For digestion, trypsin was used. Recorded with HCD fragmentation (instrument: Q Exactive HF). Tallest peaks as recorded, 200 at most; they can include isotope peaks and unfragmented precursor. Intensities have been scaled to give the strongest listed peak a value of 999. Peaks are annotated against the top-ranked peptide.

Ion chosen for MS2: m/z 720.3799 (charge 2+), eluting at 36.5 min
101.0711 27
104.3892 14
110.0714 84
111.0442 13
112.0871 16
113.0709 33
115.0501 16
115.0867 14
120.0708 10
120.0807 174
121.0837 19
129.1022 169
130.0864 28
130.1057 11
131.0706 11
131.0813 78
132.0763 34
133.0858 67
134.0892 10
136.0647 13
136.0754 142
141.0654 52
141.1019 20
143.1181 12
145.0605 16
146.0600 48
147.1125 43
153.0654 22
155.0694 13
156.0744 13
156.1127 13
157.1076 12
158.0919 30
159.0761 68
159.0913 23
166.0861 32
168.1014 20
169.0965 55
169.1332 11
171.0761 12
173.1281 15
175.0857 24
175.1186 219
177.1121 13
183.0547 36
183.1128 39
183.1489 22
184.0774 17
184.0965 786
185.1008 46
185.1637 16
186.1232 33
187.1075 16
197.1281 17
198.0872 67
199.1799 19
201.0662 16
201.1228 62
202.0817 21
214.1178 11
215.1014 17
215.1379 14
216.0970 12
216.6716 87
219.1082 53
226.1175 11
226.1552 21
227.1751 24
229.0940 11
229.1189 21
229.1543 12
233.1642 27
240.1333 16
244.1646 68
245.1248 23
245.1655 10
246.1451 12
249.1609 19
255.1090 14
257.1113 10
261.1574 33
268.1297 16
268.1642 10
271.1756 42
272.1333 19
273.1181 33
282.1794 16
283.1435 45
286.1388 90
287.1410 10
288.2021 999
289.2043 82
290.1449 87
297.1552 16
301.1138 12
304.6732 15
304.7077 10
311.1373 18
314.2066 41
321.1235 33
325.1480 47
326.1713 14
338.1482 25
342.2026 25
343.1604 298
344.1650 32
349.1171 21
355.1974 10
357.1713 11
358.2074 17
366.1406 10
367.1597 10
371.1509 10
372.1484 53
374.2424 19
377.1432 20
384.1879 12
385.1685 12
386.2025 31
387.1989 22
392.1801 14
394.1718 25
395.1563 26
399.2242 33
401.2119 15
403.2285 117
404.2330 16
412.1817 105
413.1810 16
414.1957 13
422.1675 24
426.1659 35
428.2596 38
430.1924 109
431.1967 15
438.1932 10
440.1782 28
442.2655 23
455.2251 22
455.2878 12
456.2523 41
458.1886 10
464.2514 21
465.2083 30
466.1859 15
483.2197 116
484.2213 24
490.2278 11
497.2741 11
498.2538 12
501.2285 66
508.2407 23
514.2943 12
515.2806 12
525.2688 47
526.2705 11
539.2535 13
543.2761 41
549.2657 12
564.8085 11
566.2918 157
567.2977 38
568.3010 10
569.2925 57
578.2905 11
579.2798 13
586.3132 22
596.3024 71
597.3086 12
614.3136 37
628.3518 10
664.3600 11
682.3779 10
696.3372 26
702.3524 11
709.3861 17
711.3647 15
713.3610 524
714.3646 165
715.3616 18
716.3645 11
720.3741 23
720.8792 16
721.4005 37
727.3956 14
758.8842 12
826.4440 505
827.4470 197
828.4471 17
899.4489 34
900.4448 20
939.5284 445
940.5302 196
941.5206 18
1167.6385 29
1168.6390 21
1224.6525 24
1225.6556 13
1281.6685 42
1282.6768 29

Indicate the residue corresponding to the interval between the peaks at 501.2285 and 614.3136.
The match is leucine or isoleucine (L/I): gap 113.0851, residue mass 113.0841.

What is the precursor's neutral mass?
It is 1438.745 Da, since (m/z − 1.00728) × 2 gives that value.

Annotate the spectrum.
112.0871 R-NH3 immonium, 115.0501 internal GG, 120.0807 F immonium, 121.0837 F immonium iso1, 131.0813 a2, 136.0754 Y immonium, 141.0654 b2-H2O, 145.0605 internal SG, 157.1076 y1-H2O, 158.0919 y1-NH3, 159.0761 b2, 175.1186 y1, 198.0872 b3-H2O, 199.1799 internal LI-CO, 201.1228 internal DL-CO, 202.0817 internal SGG, 216.0970 b3, 227.1751 internal LI, 229.1189 internal DL, 233.1642 internal IF-CO, 245.1248 a4, 255.1090 b4-H2O, 261.1574 internal IF, 271.1756 y2-NH3, 273.1181 b4, 283.1435 internal FY-CO, 286.1388 internal GK(succ), 287.1410 internal GK(succ) iso1, 288.2021 y2, 289.2043 y2 iso1, 311.1373 internal FY, 314.2066 internal K(succ)L-CO, 342.2026 internal K(succ)L, 343.1604 internal GGK(succ), 344.1650 internal GGK(succ) iso1, 355.1974 b7-H2O²⁺, 374.2424 internal LIF, 386.2025 y3-NH3, 392.1801 internal YDL, 399.2242 internal GK(succ)L, 403.2285 y3, 404.2330 y3 iso1, 426.1659 internal FYD, 430.1924 internal SGGK(succ), 431.1967 internal SGGK(succ) iso1, 455.2878 internal K(succ)LI, 483.2197 b5-H2O, 484.2213 b5-H2O iso1, 501.2285 b5, 549.2657 y4-NH3, 566.2918 y4, 567.2977 y4 iso1, 568.3010 y4 iso2, 596.3024 b6-H2O, 597.3086 b6-H2O iso1, 614.3136 b6, 696.3372 y5-NH3, 709.3861 b7-H2O, 713.3610 y5, 714.3646 y5 iso1, 715.3616 y5 iso2, 716.3645 y5 iso3, 720.3741 parent²⁺, 720.8792 parent²⁺ iso1, 727.3956 b7, 826.4440 y6, 827.4470 y6 iso1, 828.4471 y6 iso2, 939.5284 y7, 940.5302 y7 iso1, 1167.6385 y8, 1168.6390 y8 iso1, 1224.6525 y9, 1225.6556 y9 iso1

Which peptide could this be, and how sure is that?
ASGGK(succ)LIFYDLR
Reliability: confident